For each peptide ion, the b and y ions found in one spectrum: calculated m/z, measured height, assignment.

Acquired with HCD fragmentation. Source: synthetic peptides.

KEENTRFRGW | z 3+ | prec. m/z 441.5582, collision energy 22
-----
[597.786, 999] (y9 2+)
[565.288, 22] (y4)
[533.265, 270] (y8 2+)
[531.278, 5] (b8 2+)
[468.744, 51] (y7 2+)
[418.220, 5] (y3)
[411.722, 11] (y6 2+)
[387.187, 11] (b3)
[379.693, 9] (b6 2+)
[262.119, 8] (y2)
[258.145, 7] (b2)
[205.097, 9] (y1)
-----

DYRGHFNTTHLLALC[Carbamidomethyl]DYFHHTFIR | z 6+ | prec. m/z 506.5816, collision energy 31
-----
[1092.486, 52] (b9)
[957.949, 34] (b16 2+)
[957.505, 34] (y7)
[890.390, 14] (b7)
[820.421, 101] (b14 2+)
[810.437, 119] (y6)
[790.377, 71] (y12 2+)
[763.879, 440] (b13 2+)
[754.859, 81] (y11 2+)
[728.360, 219] (b12 2+)
[698.317, 240] (y10 2+)
[673.378, 564] (y5)
[671.818, 419] (b11 2+)
[638.969, 50] (b16 3+)
[629.279, 85] (b5)
[618.301, 450] (y9 2+)
[615.276, 723] (b10 2+)
[600.626, 14] (b15 3+)
[564.949, 15] (y13 3+)
[560.788, 302] (y8 2+)
[547.283, 57] (b14 3+)
[546.747, 44] (b9 2+)
[536.319, 297] (y4)
[527.254, 30] (y12 3+)
[509.588, 999] (b13 3+)
[503.575, 80] (y11 3+)
[496.223, 31] (b8 2+)
[485.909, 521] (b12 3+)
[479.256, 503] (y7 2+)
[465.880, 38] (y10 3+)
[448.214, 428] (b11 3+)
[445.699, 83] (b7 2+)
[435.271, 192] (y3)
[412.537, 19] (y9 3+)
[410.520, 201] (b10 3+)
[405.722, 567] (y6 2+)
[388.677, 30] (b6 2+)
[374.194, 68] (y8 3+)
[337.193, 143] (y5 2+)
[319.840, 17] (y7 3+)
[315.143, 72] (b5 2+)
[288.203, 148] (y2)
[279.098, 32] (b2)
[268.663, 24] (y4 2+)
[175.119, 135] (y1)
-----

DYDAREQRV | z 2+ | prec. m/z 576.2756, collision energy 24
-----
[750.305, 262] (b6)
[518.762, 999] (y8 2+)
[517.736, 107] (b8 2+)
[437.230, 46] (y7 2+)
[402.246, 287] (y3)
[394.124, 24] (b3)
[379.717, 932] (y6 2+)
[279.098, 21] (b2)
-----

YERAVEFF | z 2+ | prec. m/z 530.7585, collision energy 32
-----
[897.446, 25] (y7)
[895.431, 299] (b7)
[768.404, 44] (y6)
[748.362, 999] (b6)
[619.320, 169] (b5)
[520.251, 66] (b4)
[449.214, 53] (b3)
[448.219, 5] (b7 2+)
[374.685, 29] (b6 2+)
[313.155, 184] (y2)
[310.164, 10] (b5 2+)
[293.113, 12] (b2)
[260.629, 5] (b4 2+)
[166.086, 509] (y1)
-----

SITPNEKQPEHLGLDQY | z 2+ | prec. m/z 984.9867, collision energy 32
-----
[1768.850, 18] (y15)
[1667.802, 140] (y14)
[1659.834, 13] (b15)
[1570.750, 34] (y13)
[1456.707, 35] (y12)
[1374.701, 78] (b12)
[1327.664, 120] (y11)
[1261.617, 89] (b11)
[1199.569, 47] (y10)
[1124.558, 70] (b10)
[1071.510, 618] (y9)
[974.458, 34] (y8)
[898.463, 236] (b8)
[894.450, 49] (b16 2+)
[884.929, 216] (y15 2+)
[845.415, 290] (y7)
[834.405, 568] (y14 2+)
[830.420, 151] (b15 2+)
[785.878, 57] (y13 2+)
[772.907, 74] (b14 2+)
[770.404, 31] (b7)
[728.857, 11] (y12 2+)
[716.365, 107] (b13 2+)
[708.356, 169] (y6)
[687.854, 58] (b12 2+)
[664.336, 64] (y11 2+)
[642.309, 56] (b6)
[631.312, 121] (b11 2+)
[595.272, 75] (y5)
[538.251, 26] (y4)
[513.267, 13] (b5)
[425.167, 119] (y3)
[399.224, 94] (b4)
[310.140, 191] (y2)
[302.171, 356] (b3)
[201.123, 999] (b2)
[182.081, 38] (y1)
-----

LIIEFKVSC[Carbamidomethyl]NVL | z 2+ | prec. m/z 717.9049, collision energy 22
-----
[1303.708, 68] (b11)
[1208.634, 556] (y10)
[1204.639, 341] (b10)
[1095.550, 300] (y9)
[1090.597, 73] (b9)
[966.508, 343] (y8)
[930.566, 214] (b8)
[843.534, 156] (b7)
[819.439, 150] (y7)
[744.465, 38] (b6)
[691.344, 31] (y6)
[652.358, 989] (b11 2+)
[616.370, 147] (b5)
[604.821, 310] (y10 2+)
[602.823, 999] (b10 2+)
[592.276, 33] (y5)
[545.802, 20] (b9 2+)
[505.244, 144] (y4)
[469.302, 213] (b4)
[345.213, 58] (y3)
[340.259, 221] (b3)
[231.170, 136] (y2)
[227.175, 896] (b2)
[132.102, 37] (y1)
-----

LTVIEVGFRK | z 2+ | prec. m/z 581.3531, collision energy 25
-----
[1048.615, 71] (y9)
[1015.594, 55] (b9)
[947.567, 479] (y8)
[848.499, 864] (y7)
[735.415, 914] (y6)
[712.424, 12] (b7)
[655.403, 51] (b6)
[606.372, 588] (y5)
[556.334, 136] (b5)
[524.811, 551] (y9 2+)
[508.300, 142] (b9 2+)
[507.304, 568] (y4)
[474.287, 999] (y8 2+)
[450.282, 73] (y3)
[427.292, 142] (b4)
[424.753, 282] (y7 2+)
[368.211, 34] (y6 2+)
[314.207, 310] (b3)
[303.214, 40] (y2)
[215.139, 402] (b2)
[147.113, 81] (y1)
-----

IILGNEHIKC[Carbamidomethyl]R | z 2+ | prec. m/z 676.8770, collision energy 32
-----
[1126.579, 435] (y9)
[1013.495, 373] (y8)
[713.388, 217] (y5)
[620.335, 212] (y10 2+)
[576.329, 65] (y4)
[563.793, 587] (y9 2+)
[507.251, 237] (y8 2+)
[463.245, 146] (y3)
[357.197, 61] (y5 2+)
[335.150, 42] (y2)
[227.175, 221] (b2)
[175.119, 999] (y1)
-----

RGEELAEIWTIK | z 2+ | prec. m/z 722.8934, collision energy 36
-----
[1185.590, 360] (b10)
[1084.542, 175] (b9)
[898.463, 470] (b8)
[785.379, 999] (b7)
[656.336, 237] (b6)
[547.324, 266] (y4)
[449.735, 179] (b8 2+)
[361.245, 232] (y3)
[260.197, 234] (y2)
[147.113, 705] (y1)
-----

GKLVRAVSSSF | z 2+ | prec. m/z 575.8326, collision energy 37
-----
[985.579, 171] (b10)
[965.541, 889] (y9)
[898.547, 233] (b9)
[852.457, 440] (y8)
[811.515, 189] (b8)
[753.389, 167] (y7)
[724.483, 197] (b7)
[625.414, 107] (b6)
[554.377, 99] (b5)
[449.777, 45] (b9 2+)
[398.276, 46] (b4)
[362.745, 44] (b7 2+)
[340.150, 38] (y3)
[299.208, 151] (b3)
[253.118, 480] (y2)
[186.124, 408] (b2)
[166.086, 999] (y1)
-----

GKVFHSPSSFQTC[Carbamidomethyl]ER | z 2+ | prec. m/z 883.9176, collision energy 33
-----
[1482.643, 152] (y12)
[1335.575, 373] (y11)
[1198.516, 815] (y10)
[1111.484, 999] (y9)
[1014.431, 63] (y8)
[927.399, 48] (y7)
[840.367, 43] (y6)
[741.825, 90] (y12 2+)
[693.298, 48] (y5)
[668.291, 117] (y11 2+)
[656.352, 155] (b6)
[569.319, 270] (b5)
[565.240, 54] (y4)
[556.245, 63] (y9 2+)
[432.261, 77] (b4)
[304.162, 40] (y2)
[285.192, 75] (b3)
[186.124, 148] (b2)
[175.119, 62] (y1)
-----

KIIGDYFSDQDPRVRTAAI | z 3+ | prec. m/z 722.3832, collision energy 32
-----
[1282.595, 16] (b11)
[1167.568, 1] (b10)
[1126.633, 3] (y10)
[1039.510, 10] (b9)
[1019.024, 42] (y18 2+)
[962.482, 187] (y17 2+)
[924.483, 2] (b8)
[905.940, 133] (y16 2+)
[883.547, 123] (y8)
[877.429, 19] (y15 2+)
[837.451, 6] (b7)
[819.915, 73] (y14 2+)
[738.384, 20] (y13 2+)
[690.382, 8] (b6)
[664.849, 11] (y12 2+)
[630.393, 9] (y6)
[621.333, 6] (y11 2+)
[563.820, 92] (y10 2+)
[531.325, 6] (y5)
[527.319, 17] (b5)
[442.277, 999] (y8 2+)
[412.292, 4] (b4)
[393.751, 2] (y7 2+)
[375.224, 1] (y4)
[355.270, 33] (b3)
[274.176, 1] (y3)
[242.186, 45] (b2)
[203.139, 9] (y2)
[132.102, 10] (y1)
-----

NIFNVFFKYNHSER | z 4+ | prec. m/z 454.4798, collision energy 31
-----
[1080.522, 92] (y8)
[933.454, 193] (y7)
[805.359, 527] (y6)
[720.855, 297] (y11 2+)
[663.833, 450] (y10 2+)
[642.295, 220] (y5)
[614.299, 999] (y9 2+)
[540.765, 659] (y8 2+)
[529.928, 59] (y12 3+)
[528.253, 124] (y4)
[480.905, 118] (y11 3+)
[467.230, 501] (y7 2+)
[442.891, 125] (y10 3+)
[409.868, 102] (y9 3+)
[403.183, 145] (y6 2+)
[391.194, 326] (y3)
[304.162, 46] (y2)
[264.630, 62] (y4 2+)
[228.134, 136] (b2)
[175.119, 319] (y1)
-----